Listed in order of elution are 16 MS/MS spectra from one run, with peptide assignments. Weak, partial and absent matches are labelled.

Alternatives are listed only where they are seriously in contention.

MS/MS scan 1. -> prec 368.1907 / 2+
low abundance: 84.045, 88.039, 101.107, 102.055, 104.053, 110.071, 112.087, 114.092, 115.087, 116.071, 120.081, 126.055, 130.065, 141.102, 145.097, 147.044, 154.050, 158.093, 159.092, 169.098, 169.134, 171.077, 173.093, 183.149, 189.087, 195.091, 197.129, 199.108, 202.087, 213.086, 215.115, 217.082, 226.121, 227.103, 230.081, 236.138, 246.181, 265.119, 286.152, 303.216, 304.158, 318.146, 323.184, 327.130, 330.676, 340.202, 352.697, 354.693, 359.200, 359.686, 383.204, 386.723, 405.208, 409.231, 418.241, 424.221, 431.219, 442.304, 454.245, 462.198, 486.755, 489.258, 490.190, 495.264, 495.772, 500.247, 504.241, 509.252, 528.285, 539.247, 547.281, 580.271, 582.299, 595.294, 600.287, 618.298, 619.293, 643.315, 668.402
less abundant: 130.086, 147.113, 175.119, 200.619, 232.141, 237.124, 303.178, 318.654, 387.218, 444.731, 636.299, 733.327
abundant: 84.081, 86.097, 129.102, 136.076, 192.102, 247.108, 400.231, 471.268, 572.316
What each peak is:
y1 +R 175.119
y2 +G 232.141
y3 +A 303.178
y4 +P 400.231
y4 2+ 200.619
y5 +A 471.268
y5 2+ 236.138
y6 +T 572.316
b2 +YT 265.119
b5 +APA 504.241
y1-NH3 158.093
y2-NH3 215.115
y3-NH3 286.152
y4-NH3 383.204
y5-NH3 454.245
b2-H2O 247.108
b3-H2O 318.146
a2 237.124
int(AP-CO) 141.102
int(TA-CO) 145.097
int(AP) 169.098
int(TA) 173.093
int(PAG) 226.121
immonium R-NH3 112.087
immonium Y 136.076
Best hit: YTAPAGR [highly likely, 90%]

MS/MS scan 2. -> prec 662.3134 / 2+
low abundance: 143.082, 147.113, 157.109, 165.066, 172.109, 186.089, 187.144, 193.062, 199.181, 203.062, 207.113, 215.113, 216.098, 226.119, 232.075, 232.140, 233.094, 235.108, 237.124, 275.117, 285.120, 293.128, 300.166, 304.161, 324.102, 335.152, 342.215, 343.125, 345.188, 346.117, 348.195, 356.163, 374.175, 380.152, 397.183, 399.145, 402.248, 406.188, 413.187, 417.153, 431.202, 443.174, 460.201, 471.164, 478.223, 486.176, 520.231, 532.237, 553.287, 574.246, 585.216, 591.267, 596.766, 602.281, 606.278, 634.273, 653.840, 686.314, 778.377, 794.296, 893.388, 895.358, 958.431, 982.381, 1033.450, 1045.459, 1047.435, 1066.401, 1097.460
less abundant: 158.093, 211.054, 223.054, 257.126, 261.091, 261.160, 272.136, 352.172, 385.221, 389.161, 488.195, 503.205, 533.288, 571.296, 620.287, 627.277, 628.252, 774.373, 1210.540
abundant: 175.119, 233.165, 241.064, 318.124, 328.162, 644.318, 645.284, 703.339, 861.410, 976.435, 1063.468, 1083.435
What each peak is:
y1 +R 175.119
y2 +E 304.161
y7 778.377
y8 +D 893.388
y10 +GM(+15.99) 1097.460
y11 +L 1210.540
y1-H2O 157.109
y1-NH3 158.093
y9-CH4SO 976.435
y11-H2O 2+ 596.766
a2 199.181
Best hit: LLGM(+15.99)DTTNASER [about even, 40%]

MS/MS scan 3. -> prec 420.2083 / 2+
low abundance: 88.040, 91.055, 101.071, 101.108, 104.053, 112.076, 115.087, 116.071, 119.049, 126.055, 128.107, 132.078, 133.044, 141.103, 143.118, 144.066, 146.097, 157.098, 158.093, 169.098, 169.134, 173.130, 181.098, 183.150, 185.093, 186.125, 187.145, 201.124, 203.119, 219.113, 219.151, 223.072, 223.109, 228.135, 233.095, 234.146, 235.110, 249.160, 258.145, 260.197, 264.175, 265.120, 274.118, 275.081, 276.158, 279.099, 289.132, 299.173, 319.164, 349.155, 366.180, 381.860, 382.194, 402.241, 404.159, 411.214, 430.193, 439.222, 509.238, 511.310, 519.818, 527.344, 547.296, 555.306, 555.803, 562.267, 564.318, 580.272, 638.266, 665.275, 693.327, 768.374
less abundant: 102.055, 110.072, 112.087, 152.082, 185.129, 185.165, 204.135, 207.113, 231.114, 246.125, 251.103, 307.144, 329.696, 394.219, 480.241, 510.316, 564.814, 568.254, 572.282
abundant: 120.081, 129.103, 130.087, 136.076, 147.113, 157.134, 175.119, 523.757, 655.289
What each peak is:
y1 +K 147.113
y2 +C(+57.02) 307.144
y4 +FN 568.254
y5 +S 655.289
y6 +L 768.374
b2 +AL 185.129
y1-H2O 129.103
y1-NH3 130.087
y2-H2O 289.132
y3-NH3 404.159
y5-NH3 638.266
a2 157.134
immonium K 101.108
immonium F 120.081
immonium C(cam) 133.044
Best hit: ALSFNC(+57.02)K [more likely than not, 70%]

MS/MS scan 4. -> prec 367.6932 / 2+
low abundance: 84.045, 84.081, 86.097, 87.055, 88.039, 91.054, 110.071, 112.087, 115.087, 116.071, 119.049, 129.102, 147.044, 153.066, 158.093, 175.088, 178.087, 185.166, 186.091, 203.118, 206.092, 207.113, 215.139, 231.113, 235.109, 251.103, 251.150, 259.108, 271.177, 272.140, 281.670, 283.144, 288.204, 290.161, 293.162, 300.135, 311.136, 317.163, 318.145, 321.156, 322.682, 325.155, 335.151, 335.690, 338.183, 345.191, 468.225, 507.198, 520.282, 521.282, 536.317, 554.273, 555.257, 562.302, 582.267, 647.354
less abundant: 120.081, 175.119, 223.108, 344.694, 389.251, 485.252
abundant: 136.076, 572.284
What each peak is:
y1 +R 175.119
y2 +L 288.204
y3 +T 389.251
y6 +NGS 647.354
b3 +SNG 259.108
y1-NH3 158.093
y2-NH3 271.177
immonium L/I 86.097
immonium N 87.055
immonium R-NH3 112.087
Best hit: SNGSTLR [more likely than not, 75%]

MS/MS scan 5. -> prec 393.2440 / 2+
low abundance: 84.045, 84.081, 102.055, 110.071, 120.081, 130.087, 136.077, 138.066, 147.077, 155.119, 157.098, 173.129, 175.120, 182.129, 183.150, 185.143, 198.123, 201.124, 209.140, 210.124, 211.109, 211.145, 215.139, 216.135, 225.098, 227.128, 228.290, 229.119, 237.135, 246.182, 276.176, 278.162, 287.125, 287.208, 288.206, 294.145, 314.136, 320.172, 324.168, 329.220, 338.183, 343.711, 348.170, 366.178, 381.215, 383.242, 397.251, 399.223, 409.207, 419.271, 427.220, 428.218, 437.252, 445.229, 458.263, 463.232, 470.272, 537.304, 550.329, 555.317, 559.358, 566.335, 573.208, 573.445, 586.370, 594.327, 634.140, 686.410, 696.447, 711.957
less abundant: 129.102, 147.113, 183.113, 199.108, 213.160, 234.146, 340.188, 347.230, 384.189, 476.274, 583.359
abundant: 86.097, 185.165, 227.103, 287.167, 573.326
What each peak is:
y1 +K 147.113
y2 +S 234.146
y3 +L 347.230
y4 +E 476.274
y5 +P 573.326
y5 2+ 287.167
y6 +L 686.410
y6 2+ 343.711
b2 +VL 213.160
y1-H2O 129.102
y1-NH3 130.087
y2-H2O 216.135
y3-H2O 329.220
y4-H2O 458.263
y5-H2O 555.317
y5-H2O 2+ 278.162
a2 185.165
int(LS-CO) 173.129
int(LS-H2O) 183.113
int(LP-CO) 183.150
int(PE-CO) 199.108
int(LS) 201.124
int(LP) 211.145
int(PE) 227.103
int(LPE) 340.188
int(PELS) 427.220
immonium E-H2O 84.045
immonium K-NH3 84.081
immonium L/I 86.097
immonium E 102.055
Best hit: VLPELSK [almost certain, 98%]

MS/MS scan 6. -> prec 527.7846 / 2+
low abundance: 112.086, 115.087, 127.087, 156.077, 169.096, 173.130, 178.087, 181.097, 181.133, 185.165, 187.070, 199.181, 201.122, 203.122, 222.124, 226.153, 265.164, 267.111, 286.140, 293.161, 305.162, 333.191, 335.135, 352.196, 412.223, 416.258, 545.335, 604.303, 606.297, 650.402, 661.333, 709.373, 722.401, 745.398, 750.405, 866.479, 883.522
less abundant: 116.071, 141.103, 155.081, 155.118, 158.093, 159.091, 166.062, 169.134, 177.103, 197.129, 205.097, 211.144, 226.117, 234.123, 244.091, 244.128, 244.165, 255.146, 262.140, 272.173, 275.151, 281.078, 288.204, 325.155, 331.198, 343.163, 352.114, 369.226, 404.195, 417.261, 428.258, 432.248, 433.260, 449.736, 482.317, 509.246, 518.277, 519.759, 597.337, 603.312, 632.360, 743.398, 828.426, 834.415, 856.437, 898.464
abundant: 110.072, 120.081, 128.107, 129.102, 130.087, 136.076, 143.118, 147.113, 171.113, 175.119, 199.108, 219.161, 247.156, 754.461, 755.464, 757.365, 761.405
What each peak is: -
Best hit: no reliable match

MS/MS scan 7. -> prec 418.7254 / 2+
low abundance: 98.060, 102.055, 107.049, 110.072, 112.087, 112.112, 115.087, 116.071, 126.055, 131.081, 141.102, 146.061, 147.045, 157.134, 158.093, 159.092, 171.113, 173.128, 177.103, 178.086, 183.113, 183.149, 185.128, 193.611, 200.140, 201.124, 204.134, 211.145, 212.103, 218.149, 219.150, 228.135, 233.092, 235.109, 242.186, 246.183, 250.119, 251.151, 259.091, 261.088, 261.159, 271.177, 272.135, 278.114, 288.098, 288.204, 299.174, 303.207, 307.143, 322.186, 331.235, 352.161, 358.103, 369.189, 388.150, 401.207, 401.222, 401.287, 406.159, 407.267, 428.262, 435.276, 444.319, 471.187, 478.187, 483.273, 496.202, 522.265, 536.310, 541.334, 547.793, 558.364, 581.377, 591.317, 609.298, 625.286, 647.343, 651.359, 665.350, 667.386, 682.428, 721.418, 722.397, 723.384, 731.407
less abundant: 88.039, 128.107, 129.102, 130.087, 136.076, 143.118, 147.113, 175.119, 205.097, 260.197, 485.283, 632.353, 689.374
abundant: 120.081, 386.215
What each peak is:
y1 +R 175.119
y3 +PN 386.215
y4 +V 485.283
y5 +F 632.353
y6 +G 689.374
b2 +FG 205.097
y1-NH3 158.093
y2-NH3 272.135
y3-NH3 369.189
a2 177.103
int(PN) 212.103
int(GFVP) 401.222
immonium R-NH3 112.087
immonium F 120.081
Best hit: FGFVPNR [highly likely, 85%]

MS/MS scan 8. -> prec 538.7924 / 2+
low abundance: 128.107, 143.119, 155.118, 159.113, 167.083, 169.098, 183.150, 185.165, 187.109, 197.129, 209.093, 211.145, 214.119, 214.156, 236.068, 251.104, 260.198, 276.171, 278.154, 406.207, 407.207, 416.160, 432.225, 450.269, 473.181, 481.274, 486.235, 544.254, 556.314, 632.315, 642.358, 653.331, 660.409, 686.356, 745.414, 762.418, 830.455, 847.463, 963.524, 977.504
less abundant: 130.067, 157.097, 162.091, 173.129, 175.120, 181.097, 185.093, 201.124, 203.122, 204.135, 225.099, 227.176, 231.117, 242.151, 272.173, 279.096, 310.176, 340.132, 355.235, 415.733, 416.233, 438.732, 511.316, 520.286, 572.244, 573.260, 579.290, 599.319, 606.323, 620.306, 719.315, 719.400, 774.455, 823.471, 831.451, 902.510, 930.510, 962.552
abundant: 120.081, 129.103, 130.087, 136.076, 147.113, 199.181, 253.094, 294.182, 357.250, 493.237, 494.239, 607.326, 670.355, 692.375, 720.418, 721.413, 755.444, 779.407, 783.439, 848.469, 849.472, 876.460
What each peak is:
y1 +R 175.120
y3 +QE 432.225
y4 +F 579.290
y5 +L 692.375
y6 +S 779.407
y7 +P 876.460
y7 2+ 438.732
b2 +LS 201.124
a2 173.129
immonium F 120.081
Best hit: LSPSLFQER [highly likely, 90%]
Likely interfering peptide: ILQLISSGSR (2+), giving b2 227.176, b3 355.235, y4 406.207, y5 493.237, y6 606.323, y8 847.463

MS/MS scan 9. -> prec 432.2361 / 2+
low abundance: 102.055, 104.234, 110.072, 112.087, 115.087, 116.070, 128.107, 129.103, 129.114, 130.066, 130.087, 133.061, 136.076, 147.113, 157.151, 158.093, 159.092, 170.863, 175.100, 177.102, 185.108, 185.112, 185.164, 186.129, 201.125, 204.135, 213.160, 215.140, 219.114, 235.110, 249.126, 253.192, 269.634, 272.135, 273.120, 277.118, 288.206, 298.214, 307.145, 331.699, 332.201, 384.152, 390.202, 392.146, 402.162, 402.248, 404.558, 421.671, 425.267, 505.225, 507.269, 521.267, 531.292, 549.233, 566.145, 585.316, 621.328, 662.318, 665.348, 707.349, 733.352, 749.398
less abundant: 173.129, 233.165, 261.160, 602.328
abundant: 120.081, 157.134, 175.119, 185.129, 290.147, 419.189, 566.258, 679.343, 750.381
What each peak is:
y1 +R 175.119
y2 +D 290.147
y3 +E 419.189
y4 +F 566.258
y5 +L 679.343
y6 +A 750.381
b2 +LA 185.129
b3 +L 298.214
y1-NH3 158.093
y2-H2O 272.135
y2-NH3 273.120
y3-NH3 402.162
y4-NH3 549.233
y5-NH3 662.318
y6-NH3 733.352
a2 157.134
int(LF-CO) 233.165
int(FE-CO) 249.126
int(LF) 261.160
int(FE) 277.118
int(ALF) 332.201
int(LFE) 390.202
int(FED) 392.146
immonium E 102.055
immonium R-NH3 112.087
immonium F 120.081
immonium R 129.114
Best hit: LALFEDR [highly likely, 95%]

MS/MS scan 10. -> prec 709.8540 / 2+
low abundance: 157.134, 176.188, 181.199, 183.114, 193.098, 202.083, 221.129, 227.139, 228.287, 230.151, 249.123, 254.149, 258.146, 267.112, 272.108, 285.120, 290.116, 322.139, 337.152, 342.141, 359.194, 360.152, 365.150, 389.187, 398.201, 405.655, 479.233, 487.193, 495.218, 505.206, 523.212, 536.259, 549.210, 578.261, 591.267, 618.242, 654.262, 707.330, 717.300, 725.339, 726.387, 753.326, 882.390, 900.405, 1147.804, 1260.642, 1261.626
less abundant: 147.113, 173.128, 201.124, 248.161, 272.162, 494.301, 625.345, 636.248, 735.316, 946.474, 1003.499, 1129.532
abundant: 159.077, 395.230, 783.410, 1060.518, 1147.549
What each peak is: -
Best hit: unidentified

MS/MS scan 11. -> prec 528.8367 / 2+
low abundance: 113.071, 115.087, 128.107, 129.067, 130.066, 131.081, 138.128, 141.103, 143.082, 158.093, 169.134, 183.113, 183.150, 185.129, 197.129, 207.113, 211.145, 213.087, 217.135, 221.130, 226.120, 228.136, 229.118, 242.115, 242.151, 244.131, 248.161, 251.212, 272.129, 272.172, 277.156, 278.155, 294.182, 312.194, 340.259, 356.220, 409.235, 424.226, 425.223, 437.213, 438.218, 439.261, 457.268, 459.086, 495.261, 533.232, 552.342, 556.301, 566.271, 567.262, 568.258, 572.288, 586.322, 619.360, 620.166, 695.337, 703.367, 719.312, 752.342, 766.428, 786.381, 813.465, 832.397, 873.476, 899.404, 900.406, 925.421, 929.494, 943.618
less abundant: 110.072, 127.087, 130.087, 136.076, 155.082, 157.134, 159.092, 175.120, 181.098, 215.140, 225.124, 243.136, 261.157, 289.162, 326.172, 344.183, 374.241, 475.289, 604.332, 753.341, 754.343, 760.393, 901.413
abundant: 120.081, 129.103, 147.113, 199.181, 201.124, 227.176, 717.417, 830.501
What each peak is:
y1 +K 147.113
y2 +N 261.157
y3 +L 374.241
y4 +T 475.289
y5 +E 604.332
y6 +L 717.417
y7 +I 830.501
b2 +IL 227.176
b3 +I 340.259
y1-H2O 129.103
y1-NH3 130.087
y2-NH3 244.131
y5-H2O 586.322
a2 199.181
int(LET-H2O) 326.172
int(LET) 344.183
int(ILE) 356.220
int(ILET) 457.268
Best hit: ILILETLNK [almost certain, 99%]

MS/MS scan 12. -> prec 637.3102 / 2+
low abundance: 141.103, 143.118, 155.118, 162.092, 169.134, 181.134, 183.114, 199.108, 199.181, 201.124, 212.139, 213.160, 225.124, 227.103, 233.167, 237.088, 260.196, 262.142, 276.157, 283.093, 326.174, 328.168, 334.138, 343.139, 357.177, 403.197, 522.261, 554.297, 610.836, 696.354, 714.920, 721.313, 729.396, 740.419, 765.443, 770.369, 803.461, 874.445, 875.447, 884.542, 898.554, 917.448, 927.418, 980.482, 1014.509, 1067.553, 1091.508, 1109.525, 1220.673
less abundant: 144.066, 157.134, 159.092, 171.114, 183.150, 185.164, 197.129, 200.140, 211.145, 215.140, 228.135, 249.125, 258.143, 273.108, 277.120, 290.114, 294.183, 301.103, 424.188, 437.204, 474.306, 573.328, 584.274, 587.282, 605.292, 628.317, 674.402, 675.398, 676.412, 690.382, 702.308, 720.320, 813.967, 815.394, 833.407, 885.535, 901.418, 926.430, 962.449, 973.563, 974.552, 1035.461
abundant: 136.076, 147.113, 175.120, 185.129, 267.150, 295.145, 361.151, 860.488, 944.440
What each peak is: -
Best hit: not identified

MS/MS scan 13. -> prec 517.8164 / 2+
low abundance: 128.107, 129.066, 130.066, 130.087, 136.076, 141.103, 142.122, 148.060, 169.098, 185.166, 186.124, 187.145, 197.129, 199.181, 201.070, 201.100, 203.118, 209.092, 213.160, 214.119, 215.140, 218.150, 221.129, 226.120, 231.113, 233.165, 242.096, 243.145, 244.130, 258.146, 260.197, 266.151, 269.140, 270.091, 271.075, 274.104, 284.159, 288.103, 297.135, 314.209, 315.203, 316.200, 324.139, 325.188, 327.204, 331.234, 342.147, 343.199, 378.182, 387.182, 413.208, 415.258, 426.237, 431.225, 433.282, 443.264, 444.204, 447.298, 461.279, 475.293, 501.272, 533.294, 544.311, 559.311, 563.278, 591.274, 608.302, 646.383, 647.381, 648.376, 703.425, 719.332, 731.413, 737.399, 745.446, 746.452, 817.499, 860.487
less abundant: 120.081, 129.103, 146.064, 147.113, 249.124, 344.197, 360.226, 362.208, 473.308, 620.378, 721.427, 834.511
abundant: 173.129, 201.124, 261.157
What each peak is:
y1 +K 147.113
y2 +N 261.157
y3 +V 360.226
y4 +L 473.308
y5 +F 620.378
y6 +T 721.427
y7 +I 834.511
b2 +SL 201.124
b3 +I 314.209
b4 +T 415.258
y1-H2O 129.103
y1-NH3 130.087
y2-H2O 243.145
y2-NH3 244.130
y3-NH3 343.199
b5-H2O 544.311
a2 173.129
int(LV-CO) 185.166
int(VN-CO) 186.124
int(IT-CO) 187.145
int(IT-H2O) 197.129
int(LV) 213.160
int(VN) 214.119
int(IT) 215.140
int(TF-CO) 221.129
int(TF-H2O) 231.113
int(TF) 249.124
int(LVN) 327.204
int(ITF-H2O) 344.197
int(ITF) 362.208
int(TFLV) 461.279
int(LITF) 475.293
immonium F 120.081
Best hit: SLITFLVNK [almost certain, 99%]

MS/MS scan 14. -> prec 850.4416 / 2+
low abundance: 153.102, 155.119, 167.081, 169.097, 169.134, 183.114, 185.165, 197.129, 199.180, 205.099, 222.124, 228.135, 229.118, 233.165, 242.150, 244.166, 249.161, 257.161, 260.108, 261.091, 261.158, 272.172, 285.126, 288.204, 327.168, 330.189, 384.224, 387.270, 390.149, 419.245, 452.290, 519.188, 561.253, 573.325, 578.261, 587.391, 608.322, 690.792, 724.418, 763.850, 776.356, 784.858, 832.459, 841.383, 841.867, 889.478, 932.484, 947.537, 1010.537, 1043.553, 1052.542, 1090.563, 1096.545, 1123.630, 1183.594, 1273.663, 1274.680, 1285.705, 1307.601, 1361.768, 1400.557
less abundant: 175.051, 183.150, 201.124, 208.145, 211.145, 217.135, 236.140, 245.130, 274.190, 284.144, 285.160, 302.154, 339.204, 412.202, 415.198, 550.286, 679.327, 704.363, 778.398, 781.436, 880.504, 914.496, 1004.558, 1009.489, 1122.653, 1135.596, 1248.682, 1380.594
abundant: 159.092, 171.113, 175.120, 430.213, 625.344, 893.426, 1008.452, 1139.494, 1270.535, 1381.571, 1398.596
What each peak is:
y1 +R 175.120
y6 625.344
y7 +V 724.418
y8 +G 781.436
y9 +V 880.504
y12 +YLE 1285.705
b2 +DL 229.118
b3 +W 415.198
b4 +Y 578.261
y6-NH3 608.322
a2 201.124
immonium W 159.092
Best hit: DLWYLEVGVPPQAGR [highly likely, 90%]

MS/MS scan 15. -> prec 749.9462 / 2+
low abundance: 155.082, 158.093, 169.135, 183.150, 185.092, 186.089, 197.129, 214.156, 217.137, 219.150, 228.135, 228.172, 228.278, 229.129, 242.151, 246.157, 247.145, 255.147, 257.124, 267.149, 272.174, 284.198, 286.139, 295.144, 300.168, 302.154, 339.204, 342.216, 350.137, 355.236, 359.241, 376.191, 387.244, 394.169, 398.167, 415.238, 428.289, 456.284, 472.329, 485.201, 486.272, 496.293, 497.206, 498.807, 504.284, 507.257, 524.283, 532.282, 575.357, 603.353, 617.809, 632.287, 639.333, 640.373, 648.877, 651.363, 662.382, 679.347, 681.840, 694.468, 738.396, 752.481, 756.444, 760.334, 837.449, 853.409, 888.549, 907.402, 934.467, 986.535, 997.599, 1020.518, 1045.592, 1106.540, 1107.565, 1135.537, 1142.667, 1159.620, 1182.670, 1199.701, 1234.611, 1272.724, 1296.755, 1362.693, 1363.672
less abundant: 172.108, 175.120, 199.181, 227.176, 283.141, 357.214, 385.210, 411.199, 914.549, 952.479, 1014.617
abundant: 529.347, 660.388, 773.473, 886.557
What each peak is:
y1 +R 175.120
y2 +P 272.174
y6 694.468
y8 +YG 914.549
y9 +M 1045.592
y10 +N 1159.620
y11 +L 1272.724
b2 +LL 227.176
y1-NH3 158.093
y2-NH3 255.147
a2 199.181
Best hit: LLLNMYGPILVPR [highly likely, 90%]
Likely interfering peptide: VKEVFFSDPGQQLIMGIIAR (3+), giving b2 228.172, y2 246.157, b3 357.214, y3 359.241, b4 456.284, y4 472.329, y5 529.347, b5 603.353, y6 660.388, y7 773.473, y8 886.557, b8 952.479, y9 1014.617, y11 1199.701, b11 1234.611, y12 1296.755

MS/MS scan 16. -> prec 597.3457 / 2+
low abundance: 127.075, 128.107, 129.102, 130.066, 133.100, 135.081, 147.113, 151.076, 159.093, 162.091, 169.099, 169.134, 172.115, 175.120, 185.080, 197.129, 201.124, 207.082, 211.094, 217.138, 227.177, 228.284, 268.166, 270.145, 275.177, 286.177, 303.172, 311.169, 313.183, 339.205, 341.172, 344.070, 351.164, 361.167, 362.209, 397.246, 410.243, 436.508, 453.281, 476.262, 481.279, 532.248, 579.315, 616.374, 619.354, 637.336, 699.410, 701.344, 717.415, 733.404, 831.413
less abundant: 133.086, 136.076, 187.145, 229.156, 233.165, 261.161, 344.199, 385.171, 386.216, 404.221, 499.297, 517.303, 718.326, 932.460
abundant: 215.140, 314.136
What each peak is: -
Best hit: no peptide assigned
Seems to contain ions of: FITLWENNR (2+), giving y1 175.120, b2 261.161, b3 362.209, y4 532.248, y5 718.326, y6 831.413, y7 932.460

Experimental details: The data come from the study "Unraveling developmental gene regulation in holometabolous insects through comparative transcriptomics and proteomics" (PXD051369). Sample species: Bombyx mori. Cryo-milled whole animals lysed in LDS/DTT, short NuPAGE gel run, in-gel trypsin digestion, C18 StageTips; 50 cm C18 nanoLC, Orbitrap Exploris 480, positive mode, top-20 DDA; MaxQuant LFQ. The peptides result from digestion with trypsin. MS2 spectra: HCD, acquired on Orbitrap Exploris 480.